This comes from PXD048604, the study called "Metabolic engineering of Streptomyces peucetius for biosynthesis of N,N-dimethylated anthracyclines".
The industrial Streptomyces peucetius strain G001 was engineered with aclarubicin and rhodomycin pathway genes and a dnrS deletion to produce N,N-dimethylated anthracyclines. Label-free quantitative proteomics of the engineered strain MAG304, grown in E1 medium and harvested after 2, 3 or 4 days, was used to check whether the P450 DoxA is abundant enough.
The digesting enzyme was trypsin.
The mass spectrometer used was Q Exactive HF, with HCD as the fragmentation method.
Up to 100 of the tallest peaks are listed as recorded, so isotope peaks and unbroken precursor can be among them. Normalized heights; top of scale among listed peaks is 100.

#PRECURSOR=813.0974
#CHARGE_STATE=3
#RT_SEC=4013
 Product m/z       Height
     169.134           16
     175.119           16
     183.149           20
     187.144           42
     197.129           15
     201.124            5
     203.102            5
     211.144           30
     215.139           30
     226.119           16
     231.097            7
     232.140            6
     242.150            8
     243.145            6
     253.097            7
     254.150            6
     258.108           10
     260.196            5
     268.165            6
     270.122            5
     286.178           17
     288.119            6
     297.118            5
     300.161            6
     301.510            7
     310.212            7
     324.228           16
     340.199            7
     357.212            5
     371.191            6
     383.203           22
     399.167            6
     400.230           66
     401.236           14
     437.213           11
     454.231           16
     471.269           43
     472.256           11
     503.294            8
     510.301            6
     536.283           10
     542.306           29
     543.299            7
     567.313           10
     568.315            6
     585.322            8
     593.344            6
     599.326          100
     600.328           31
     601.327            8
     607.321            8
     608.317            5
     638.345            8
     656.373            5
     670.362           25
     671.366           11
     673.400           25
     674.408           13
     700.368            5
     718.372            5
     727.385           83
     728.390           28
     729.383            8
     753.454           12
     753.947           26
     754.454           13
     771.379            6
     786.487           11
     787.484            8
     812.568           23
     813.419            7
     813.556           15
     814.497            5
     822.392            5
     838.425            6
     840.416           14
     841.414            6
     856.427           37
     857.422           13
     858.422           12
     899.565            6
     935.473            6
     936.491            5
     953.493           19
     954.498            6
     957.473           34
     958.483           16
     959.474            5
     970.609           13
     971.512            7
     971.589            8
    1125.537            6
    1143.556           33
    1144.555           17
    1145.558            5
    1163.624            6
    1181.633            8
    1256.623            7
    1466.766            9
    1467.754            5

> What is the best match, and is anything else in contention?
TLAADLADSLPLIWTEGAGAAPAGR
Confidence: 0.99

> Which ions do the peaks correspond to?
175.119 is y1 +R, 232.140 is y2 +G, 400.230 is y4 +PA, 471.269 is y5 +A, 542.306 is y6 +A, 599.326 is y7 +G, 300.161 is y7++, 670.362 is y8 +A, 727.385 is y9 +G, 856.427 is y10 +E, 957.473 is y11 +T, 1143.556 is y12 +W, 1256.623 is y13 +I, 1466.766 is y15 +PL, 215.139 is b2 +TL, 286.178 is b3 +A, 357.212 is b4 +A, 585.322 is b6 +DL, 656.373 is b7 +A, 771.379 is b8 +D, 971.512 is b10 +SL, 1181.633 is b12 +PL, 383.203 is y4-NH3, 838.425 is y10-H2O, 1125.537 is y12-H2O, 197.129 is b2-H2O, 268.165 is b3-H2O, 454.231 is b5-H2O, 567.313 is b6-H2O, 638.345 is b7-H2O, 840.416 is b9-H2O, 953.493 is b10-H2O, 1163.624 is b12-H2O, 187.144 is a2, 183.149 is internal-LP-CO, 201.124 is internal-SL, 203.102 is internal-TE-CO, 211.144 is internal-LP, 226.119 is internal-PAG, 231.097 is internal-TE, 258.108 is internal-AAD, 288.119 is internal-TEG, 324.228 is internal-LPL, 371.191 is internal-LAAD, 401.236 is y4 iso1, 568.315 is b6-H2O iso1, 600.328 is y7 iso1, 601.327 is y7 iso2, 671.366 is y8 iso1, 728.390 is y9 iso1, 841.414 is b9-H2O iso1, 954.498 is b10-H2O iso1, 958.483 is y11 iso1, 1144.555 is y12 iso1, 1145.558 is y12 iso2
Likely co-fragmented peptide: GALFDTIIVPPNQVAILGIGATVR/3 at m/z 812.47, with 242.150 is b3, 503.294 is y5, 673.400 is y7, 718.372 is b7, 786.487 is y8, 899.565 is y9, 970.609 is y10